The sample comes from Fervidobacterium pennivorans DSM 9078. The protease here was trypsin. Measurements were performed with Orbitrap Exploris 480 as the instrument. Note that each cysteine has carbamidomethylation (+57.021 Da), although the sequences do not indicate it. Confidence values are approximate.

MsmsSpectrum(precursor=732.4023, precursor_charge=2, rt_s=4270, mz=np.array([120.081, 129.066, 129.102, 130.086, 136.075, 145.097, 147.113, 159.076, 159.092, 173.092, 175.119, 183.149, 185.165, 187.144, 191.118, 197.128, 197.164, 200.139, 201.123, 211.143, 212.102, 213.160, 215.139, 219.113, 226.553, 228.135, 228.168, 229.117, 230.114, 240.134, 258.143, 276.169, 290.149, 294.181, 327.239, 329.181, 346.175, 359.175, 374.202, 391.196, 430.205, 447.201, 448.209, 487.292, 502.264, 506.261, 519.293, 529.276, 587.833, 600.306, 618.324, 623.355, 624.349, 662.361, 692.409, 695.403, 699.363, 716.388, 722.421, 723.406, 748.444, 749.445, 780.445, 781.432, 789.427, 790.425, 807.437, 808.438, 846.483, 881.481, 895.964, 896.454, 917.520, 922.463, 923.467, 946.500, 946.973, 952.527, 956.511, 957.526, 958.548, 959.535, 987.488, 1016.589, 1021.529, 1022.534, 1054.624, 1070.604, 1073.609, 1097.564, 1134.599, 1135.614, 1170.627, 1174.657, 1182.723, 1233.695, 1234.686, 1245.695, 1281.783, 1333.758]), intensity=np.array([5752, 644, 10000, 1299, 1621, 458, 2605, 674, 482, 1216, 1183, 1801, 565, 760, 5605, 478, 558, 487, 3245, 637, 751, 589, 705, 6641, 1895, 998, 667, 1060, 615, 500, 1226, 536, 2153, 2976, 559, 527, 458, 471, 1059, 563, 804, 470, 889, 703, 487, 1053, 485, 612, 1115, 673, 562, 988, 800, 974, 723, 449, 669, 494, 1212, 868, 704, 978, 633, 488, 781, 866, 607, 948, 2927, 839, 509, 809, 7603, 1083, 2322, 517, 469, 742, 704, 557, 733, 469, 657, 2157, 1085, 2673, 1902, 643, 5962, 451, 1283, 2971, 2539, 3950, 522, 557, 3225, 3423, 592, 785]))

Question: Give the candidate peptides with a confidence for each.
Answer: AFATGVALARPDFK (high, 99%)

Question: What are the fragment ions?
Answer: 120.08 (immonium F) | 129.10 (y(1)-H2O) | 130.09 (y(1)-NH3) | 145.10 (int. AT-CO) | 147.11 (y(1)) | 159.08 (int. TG) | 173.09 (int. AT) | 191.12 (a(2)) | 212.10 (int. ATG-H2O) | 219.11 (b(2)) | 228.14 (int. GVA) | 230.11 (int. ATG) | 240.13 (int. TGV-H2O) | 258.14 (int. TGV) | 276.17 (y(2)-H2O) | 290.15 (b(3)) | 294.18 (y(2)) | 329.18 (int. ATGV) | 391.20 (b(4)) | 430.21 (b(5)-H2O) | 506.26 (y(4)) | 519.29 (b(11)-H2O 2+) | 529.28 (b(6)-H2O) | 587.83 (y(11) 2+) | 618.32 (b(7)) | 623.36 (y(12) 2+) | 662.36 (y(5)) | 846.48 (y(7)) | 917.52 (y(8)) | 958.55 (b(10)) | 1016.59 (y(9)) | 1073.61 (y(10)) | 1170.63 (b(12)) | 1174.66 (y(11)) | 1245.70 (y(12))

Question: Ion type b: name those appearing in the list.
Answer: b2, b3, b4, b7, b10 and b12.